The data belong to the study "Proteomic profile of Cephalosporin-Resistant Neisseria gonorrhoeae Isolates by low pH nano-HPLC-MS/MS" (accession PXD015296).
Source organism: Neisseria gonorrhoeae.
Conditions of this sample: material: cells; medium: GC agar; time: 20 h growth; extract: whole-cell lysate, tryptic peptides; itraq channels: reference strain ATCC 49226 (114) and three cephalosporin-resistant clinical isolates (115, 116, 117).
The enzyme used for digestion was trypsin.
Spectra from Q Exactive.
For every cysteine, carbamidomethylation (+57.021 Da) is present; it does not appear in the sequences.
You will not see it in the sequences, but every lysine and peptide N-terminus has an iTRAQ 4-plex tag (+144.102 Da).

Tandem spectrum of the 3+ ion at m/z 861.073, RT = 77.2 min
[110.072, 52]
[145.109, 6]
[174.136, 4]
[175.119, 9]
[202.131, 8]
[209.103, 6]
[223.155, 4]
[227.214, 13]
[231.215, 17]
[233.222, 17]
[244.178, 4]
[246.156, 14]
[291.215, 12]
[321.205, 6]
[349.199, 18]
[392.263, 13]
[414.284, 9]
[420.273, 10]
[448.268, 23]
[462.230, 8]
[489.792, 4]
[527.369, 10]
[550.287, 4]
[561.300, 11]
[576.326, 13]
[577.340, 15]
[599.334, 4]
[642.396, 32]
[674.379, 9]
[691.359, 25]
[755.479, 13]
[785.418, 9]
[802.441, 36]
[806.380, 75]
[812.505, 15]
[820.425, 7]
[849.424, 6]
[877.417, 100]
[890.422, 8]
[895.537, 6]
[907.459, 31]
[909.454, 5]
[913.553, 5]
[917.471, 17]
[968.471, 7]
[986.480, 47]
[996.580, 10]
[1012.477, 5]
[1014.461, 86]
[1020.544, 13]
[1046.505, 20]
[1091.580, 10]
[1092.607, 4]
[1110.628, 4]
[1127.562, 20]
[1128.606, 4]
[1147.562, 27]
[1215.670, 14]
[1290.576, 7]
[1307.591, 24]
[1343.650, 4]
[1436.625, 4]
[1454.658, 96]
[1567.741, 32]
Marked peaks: 175.12 [y1 +R], 246.16 [y2 +A], 462.23 [y4 +SE], 561.30 [y5 +V], 674.38 [y6 +I], 802.44 [y7 +Q], 917.47 [y8 +D], 1046.51 [y9 +E], 1147.56 [y10 +T], 1307.59 [y11 +C], 1454.66 [y12 +F], 1567.74 [y13 +I], 202.13 [b1 +G], 349.20 [b2 +F], 448.27 [b3 +V], 576.33 [b4 +Q], 691.36 [b5 +D], 806.38 [b6 +D], 877.42 [b7 +A], 1127.56 [b9 +HI], 785.42 [y7-NH3], 174.14 [a1], 321.21 [a2], 420.27 [a3], 849.42 [a7], 209.10 [int AH], 110.07 [immonium H], 145.11 [cleaved tag]
Match: GFVQDDAHIFCTEDQIVSEAR (confident)
PTMs: only the fixed ones | Monoisotopic mass: 2580.2037 Da | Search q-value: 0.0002 | Precursor neutral mass: 2580.197 Da | Residues whose order the peaks leave open: S18-E19
Probable second peptide in the scan: VIGIDLGTTNSCLAISENGQTK (3+, m/z 860.46): 291.22 [y1], 392.26 [y2], 414.28 [b3], 527.37 [b4], 577.34 [y4], 642.40 [b5], 755.48 [b6], 812.51 [b7], 820.43 [y6], 907.46 [y7], 913.55 [b8], 1020.54 [y8], 1091.58 [y9], 1215.67 [b11]